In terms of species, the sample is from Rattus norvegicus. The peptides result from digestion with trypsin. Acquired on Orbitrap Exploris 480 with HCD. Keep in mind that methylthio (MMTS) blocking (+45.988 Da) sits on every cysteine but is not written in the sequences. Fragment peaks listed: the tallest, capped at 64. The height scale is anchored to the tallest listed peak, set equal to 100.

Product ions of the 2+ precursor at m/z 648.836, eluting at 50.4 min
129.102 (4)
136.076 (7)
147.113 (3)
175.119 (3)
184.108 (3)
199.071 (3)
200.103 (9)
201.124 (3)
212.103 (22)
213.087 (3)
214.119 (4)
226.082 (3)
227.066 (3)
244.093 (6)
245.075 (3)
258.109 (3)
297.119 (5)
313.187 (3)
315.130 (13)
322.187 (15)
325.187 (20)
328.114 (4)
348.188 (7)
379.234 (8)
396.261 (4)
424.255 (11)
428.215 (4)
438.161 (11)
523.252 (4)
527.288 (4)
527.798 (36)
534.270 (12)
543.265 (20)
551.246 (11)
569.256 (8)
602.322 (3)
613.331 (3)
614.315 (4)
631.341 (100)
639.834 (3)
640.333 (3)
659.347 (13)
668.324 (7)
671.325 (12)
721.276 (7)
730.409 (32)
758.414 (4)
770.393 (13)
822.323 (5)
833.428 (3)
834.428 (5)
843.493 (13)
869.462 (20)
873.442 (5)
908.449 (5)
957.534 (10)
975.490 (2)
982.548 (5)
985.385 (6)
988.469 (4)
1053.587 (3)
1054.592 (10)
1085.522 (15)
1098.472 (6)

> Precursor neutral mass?
The value is 1295.657 Da, the product of (m/z − 1.00728) and 2.

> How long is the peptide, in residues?
The peptide has 11 residues.

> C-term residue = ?
Arginine [R].

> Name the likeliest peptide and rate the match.
ENAIVVHPDFR
Match confidence: almost certain
Also possible: -

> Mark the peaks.
y1 175.119, b2-18 226.082, b2-17 227.066, b2 244.093, b3-18 297.119, b3 315.130, y2 322.187, b4 428.215, b5 527.288, y4 534.270, precursor-18(2+) 639.834, precursor-17(2+) 640.333, y5 671.325, y6 770.393, y7 869.462, b9 975.490, y8 982.548, y9 1053.587
Likely interfering peptide: EDPNLVPSVSNK [z=2] - y1 147.113, b2 245.075, y3 348.188, b5 569.256, y6 631.341, b6 668.324, y7 730.409, y8 843.493, y9 957.534, y10 1054.592